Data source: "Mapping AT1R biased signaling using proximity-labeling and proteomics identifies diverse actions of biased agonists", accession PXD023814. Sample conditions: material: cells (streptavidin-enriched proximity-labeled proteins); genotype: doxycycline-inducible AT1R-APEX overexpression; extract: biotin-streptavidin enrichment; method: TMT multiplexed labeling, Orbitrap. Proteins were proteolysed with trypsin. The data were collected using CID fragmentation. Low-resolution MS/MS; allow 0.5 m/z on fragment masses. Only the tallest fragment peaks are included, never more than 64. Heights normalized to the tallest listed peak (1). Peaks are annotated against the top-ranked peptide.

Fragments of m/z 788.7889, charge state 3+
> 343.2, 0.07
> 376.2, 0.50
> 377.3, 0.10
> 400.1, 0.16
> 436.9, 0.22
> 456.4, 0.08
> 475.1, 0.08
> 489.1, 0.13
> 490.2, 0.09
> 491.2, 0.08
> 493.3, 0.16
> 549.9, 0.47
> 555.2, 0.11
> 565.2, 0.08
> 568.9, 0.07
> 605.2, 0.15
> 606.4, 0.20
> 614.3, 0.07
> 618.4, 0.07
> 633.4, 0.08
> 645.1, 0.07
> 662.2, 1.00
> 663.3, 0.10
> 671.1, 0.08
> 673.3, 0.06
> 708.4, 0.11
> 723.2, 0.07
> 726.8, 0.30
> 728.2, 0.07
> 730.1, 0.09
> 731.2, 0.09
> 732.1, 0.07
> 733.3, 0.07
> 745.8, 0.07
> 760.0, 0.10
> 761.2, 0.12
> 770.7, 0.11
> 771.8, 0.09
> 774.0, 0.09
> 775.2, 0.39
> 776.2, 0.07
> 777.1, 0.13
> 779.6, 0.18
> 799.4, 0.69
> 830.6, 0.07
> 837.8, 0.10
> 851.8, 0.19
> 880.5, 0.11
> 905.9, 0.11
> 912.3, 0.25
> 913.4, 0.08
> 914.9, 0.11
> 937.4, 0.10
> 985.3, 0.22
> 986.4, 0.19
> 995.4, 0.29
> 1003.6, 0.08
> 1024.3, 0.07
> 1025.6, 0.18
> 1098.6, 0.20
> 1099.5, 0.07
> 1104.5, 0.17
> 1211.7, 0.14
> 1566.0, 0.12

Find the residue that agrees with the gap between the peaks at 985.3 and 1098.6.
Subtraction gives 113.3, which matches the residue mass of leucine or isoleucine (L/I) (113.1).

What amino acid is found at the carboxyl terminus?
That is lysine (K).

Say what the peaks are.
y(1) = 376.2, y(1)+i = 377.3, y(5)²⁺ = 400.1, b(6)²⁺ = 436.9, b(7)²⁺ = 493.3, b(8)²⁺ = 549.9, y(3) = 605.2, b(9)²⁺ = 606.4, y(4) or b(4) = 662.2, b(11)²⁺ = 726.8, b(5) = 775.2, b(5)+i = 776.2, y(5) = 799.4, y(13)²⁺ or b(13)²⁺ = 851.8, b(14)²⁺ = 880.5, y(6) = 912.3, y(6)+i = 913.4, b(15)²⁺ = 937.4, b(7) = 985.3, y(7) = 1025.6, b(8) = 1098.6, b(8)+i = 1099.5, b(9) = 1211.7, b(12) = 1566.0

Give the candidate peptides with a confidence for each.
{"[TMT6plex]-QSGC[Carbamidomethyl]LPLLIQLLHGNDK[TMT6plex]": 0.99}

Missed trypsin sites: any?
Zero.

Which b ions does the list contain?
b5, b6, b7, b8, b9, b11, b12, b14 and b15.

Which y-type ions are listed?
y1, y3, y5, y6 and y7.